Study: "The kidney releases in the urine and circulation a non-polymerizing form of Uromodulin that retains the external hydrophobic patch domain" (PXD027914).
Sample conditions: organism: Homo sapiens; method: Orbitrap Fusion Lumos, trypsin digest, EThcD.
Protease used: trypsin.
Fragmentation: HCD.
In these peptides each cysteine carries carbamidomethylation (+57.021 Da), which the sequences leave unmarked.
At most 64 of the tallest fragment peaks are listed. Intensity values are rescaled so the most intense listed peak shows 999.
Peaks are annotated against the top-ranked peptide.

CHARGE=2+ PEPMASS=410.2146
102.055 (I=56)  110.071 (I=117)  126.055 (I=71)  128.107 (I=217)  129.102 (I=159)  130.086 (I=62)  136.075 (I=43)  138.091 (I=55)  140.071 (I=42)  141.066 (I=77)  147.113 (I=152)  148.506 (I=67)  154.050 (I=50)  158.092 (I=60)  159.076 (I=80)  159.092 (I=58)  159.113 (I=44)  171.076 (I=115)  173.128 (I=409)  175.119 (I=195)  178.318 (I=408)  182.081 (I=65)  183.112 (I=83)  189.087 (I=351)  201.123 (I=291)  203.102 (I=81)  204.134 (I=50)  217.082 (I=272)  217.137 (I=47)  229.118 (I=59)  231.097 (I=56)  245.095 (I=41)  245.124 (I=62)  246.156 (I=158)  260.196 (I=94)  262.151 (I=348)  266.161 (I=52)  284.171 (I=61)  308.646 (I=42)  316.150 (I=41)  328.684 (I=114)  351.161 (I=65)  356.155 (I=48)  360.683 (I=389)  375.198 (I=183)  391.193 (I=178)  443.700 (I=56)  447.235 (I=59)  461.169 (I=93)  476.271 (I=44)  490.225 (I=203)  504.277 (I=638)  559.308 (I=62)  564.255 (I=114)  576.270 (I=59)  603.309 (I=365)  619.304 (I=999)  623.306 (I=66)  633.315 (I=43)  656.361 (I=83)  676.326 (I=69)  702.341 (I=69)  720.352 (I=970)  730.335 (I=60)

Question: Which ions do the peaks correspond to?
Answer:
175.119 → y1 +R
262.151 → y2 +S
391.193 → y3 +E
504.277 → y4 +L
619.304 → y5 +D
720.352 → y6 +T
360.683 → y6(2+)
201.123 → b2 +VT
316.150 → b3 +D
158.092 → y1-NH3
245.124 → y2-NH3
702.341 → y6-H2O
183.112 → b2-H2O
173.128 → a2
189.087 → TD-CO internal
217.082 → TD internal
229.118 → DL internal
102.055 → Imm-E

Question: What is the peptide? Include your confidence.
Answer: VTDLESR (confidence 0.99)

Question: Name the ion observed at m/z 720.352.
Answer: m/z 720.352 corresponds to y6, i.e. the last 6 residues (TDLESR), charge 1+.